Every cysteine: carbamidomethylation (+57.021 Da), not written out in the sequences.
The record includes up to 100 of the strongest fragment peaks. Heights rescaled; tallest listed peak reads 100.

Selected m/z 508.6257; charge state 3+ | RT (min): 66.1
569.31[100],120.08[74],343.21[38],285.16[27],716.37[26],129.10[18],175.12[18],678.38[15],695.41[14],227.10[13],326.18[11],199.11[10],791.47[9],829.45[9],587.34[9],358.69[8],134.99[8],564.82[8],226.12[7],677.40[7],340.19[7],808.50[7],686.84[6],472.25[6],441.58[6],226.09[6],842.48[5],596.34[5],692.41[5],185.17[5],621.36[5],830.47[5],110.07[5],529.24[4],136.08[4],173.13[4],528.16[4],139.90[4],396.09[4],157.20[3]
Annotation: 175.12: y1 +R; 343.21: y3 +PA; 472.25: y4 +E; 569.31: y5 +P; 285.16: y5(2+); 716.37: y6 +F; 358.69: y6(2+); 829.45: y7 +L; 596.34: b5; 695.41: b6 +V; 808.50: b7 +L; 326.18: y3-17; 677.40: b6-18; 678.38: b6-17; 791.47: b7-17; 199.11: PE-28 internal; 227.10: PE internal; 340.19: PEI internal; 120.08: imm F
Proposed peptide: QKPEIVLFPEPAR
Reliability: confident, 99%
Chemical formula: C71H114N18O19
Calculated monoisotopic mass: 1522.8508 Da
Source protein: Titin (TTN, A0ABM5EUM0)
Protein positions: 1786-1798
Taxon: Pogona vitticeps

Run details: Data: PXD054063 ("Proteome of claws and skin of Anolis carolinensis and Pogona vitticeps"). The study covers Anolis carolinensis and Pogona vitticeps. The study tests whether genes linked to claws (hair keratin homologs and epidermal differentiation complex genes EDYM1 and EDCCs) are expressed as proteins in lizard claws. Claws or claw-bearing toes and skin of the green anole and bearded dragon were compared by shotgun proteomics. Recorded for this sample: material: back skin. Peptides were generated by digestion with trypsin. Measured on Orbitrap Exploris 480 (HCD).